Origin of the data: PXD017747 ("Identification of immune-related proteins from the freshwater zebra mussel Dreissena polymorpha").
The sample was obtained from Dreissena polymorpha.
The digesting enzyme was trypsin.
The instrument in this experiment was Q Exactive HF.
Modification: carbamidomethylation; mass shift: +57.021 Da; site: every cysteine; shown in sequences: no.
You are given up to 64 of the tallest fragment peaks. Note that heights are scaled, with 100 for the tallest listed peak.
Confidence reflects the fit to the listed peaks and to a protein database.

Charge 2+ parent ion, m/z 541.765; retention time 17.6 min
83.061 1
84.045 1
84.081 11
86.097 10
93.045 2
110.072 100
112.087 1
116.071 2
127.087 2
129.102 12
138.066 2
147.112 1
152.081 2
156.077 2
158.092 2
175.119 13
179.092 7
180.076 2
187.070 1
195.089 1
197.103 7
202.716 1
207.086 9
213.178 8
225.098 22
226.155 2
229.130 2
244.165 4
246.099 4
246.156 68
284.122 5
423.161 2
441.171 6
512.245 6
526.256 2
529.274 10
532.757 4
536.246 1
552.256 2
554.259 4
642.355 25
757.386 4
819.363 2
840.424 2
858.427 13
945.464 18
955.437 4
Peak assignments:
175.119	y(1) +R
246.156	y(2) +A
529.274	y(5) +PAD
642.355	y(6) +L
757.386	y(7) +D
858.427	y(8) +T
945.464	y(9) +S
225.098	b(2) +HS
441.171	b(4) +TD
554.259	b(5) +L
158.092	y(1)-NH3
229.130	y(2)-NH3
512.245	y(5)-NH3
840.424	y(8)-H2O
207.086	b(2)-H2O
423.161	b(4)-H2O
536.246	b(5)-H2O
819.363	b(8)-H2O
197.103	a(2)
532.757	p-H2O++
187.070	int(AD)
284.122	int(PAD)
86.097	immonium L/I
110.072	immonium H
112.087	immonium R-NH3
Top hit: HSTDLPADAR
Match probability: 99%
Molecular formula: C44H71N15O17
Share of listed intensity explained: 82%
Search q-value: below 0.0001
Protein: Wiskott-Aldrich syndrome protein family member (DPMN_050697, A0A9D4HNB3)
Residues: 239-248
Observed mass: 1081.515 Da
Order not shown by the fragments: P6-D8